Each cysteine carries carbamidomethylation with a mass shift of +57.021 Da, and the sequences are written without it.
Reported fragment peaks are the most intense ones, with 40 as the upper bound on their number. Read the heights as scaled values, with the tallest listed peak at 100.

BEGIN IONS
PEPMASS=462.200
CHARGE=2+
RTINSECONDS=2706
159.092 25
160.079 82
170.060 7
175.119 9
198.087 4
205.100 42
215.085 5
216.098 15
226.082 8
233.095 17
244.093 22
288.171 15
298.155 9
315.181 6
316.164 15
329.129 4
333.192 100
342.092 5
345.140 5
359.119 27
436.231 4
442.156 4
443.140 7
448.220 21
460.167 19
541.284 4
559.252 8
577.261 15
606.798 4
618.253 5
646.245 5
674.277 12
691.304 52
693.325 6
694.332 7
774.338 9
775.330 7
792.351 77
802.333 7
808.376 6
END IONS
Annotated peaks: 333.192 = y2 +WK | 448.220 = y3 +D | 577.261 = y4 +E | 691.304 = y5 +N | 792.351 = y6 +T | 233.095 = b2 +MT | 315.181 = y2-H2O | 316.164 = y2-NH3 | 559.252 = y4-H2O | 674.277 = y5-NH3 | 774.338 = y6-H2O | 775.330 = y6-NH3 | 215.085 = b2-H2O | 329.129 = b3-H2O | 205.100 = a2 | 198.087 = internal TN-H2O | 216.098 = internal TN | 226.082 = internal NE-H2O | 244.093 = internal NE | 345.140 = internal TNE | 359.119 = internal NED | 460.167 = internal TNED | 159.092 = Imm-W
Best match: MTNEDWK
Reliability: firm, 99%
Modifications: none
Monoisotopic mass: 922.3855 Da
Explained intensity: 73%
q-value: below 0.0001
Protein: Trigger factor (tig, Q5LR43)
Organism: Ruegeria pomeroyi
Precursor neutral mass: 922.385 Da

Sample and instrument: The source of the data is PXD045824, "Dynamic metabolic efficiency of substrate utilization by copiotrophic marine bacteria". The study covers Alteromonas macleodii and Ruegeria pomeroyi DSS-3. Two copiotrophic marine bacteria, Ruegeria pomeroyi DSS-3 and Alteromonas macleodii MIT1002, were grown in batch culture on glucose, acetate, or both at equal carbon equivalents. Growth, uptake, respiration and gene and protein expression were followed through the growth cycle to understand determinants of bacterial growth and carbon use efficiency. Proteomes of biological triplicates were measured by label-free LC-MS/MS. The sample: strain: DSS-3; material: cells; medium: acetate. For digestion, trypsin was used. Instrument = Orbitrap Fusion.